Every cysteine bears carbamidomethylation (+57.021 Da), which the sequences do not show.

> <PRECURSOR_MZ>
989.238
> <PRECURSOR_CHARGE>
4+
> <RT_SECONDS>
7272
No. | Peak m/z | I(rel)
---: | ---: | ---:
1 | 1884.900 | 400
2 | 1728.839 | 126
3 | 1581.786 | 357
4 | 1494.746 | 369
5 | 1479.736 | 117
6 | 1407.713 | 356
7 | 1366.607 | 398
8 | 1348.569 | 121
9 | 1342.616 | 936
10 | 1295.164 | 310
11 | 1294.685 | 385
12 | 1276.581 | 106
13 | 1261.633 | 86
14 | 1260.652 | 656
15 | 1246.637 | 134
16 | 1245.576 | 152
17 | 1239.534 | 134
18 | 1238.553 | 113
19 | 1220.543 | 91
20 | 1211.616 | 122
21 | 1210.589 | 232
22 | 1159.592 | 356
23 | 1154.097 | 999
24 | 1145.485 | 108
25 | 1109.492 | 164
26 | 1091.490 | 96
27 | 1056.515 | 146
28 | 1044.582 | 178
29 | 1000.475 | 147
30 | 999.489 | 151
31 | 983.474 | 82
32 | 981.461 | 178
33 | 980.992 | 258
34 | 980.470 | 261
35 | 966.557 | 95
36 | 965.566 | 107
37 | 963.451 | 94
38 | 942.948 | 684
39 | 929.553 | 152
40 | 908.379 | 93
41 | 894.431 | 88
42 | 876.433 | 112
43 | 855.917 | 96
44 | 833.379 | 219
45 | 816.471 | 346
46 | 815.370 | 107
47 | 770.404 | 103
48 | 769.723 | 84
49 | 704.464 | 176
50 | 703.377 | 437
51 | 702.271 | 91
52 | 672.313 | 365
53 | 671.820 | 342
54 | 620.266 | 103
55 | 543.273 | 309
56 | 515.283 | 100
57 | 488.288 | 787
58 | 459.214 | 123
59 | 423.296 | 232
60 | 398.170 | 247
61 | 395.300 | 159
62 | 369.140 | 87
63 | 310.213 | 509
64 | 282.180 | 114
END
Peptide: SGSVQTCIFEEQPALPVLLPTSSGLPPGWEEKQDEK (90%)
Mods: only the fixed ones; Calculated mass: 3952.9404 Da; Share of listed intensity explained: 46%; Bond coverage: 13 of 35; Neutral mass: 3952.923 Da; Order taken from the database: S1-Q5, T6-I8, P13-L15, P16-L18, T21-L25, P27-G28, W29-K36
Fragment assignments:
int(PAL) 282.18
int(LPV) 310.21
int(LPVL) 423.30
b5 459.21
y11^2 671.82
y21^3 769.72
b8-H2O 815.37
b8 833.38
y16^2 894.43
y17^2 942.95
b9 980.47
y18^2 999.49
y8 1091.49
b10 1109.49
y21^2 1154.10
b11-H2O 1220.54
b11 1238.55
y10 1245.58
y24^2 1294.69
y11 1342.62
b12-H2O 1348.57
b12 1366.61
y13-H2O 1494.75
y17 1884.90
Likely co-fragmented peptide: SYFSSFTDDIISQPMLK (2+), giving b3 398.17, y4 488.29, y6 703.38, y8 929.55, y9 1044.58, y11 1260.65, b11 1276.58, y12 1407.71, y14 1581.79

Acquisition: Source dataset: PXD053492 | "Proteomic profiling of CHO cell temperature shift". The sample originates from Cricetulus griseus. The sample: strain: CHO-K1 (monoclonal antibody producing); material: cells; medium: SFM-II; treatment: temperature shift to 31 °C. Digested with trypsin. Fragment spectra were generated by HCD and measured on Orbitrap Eclipse.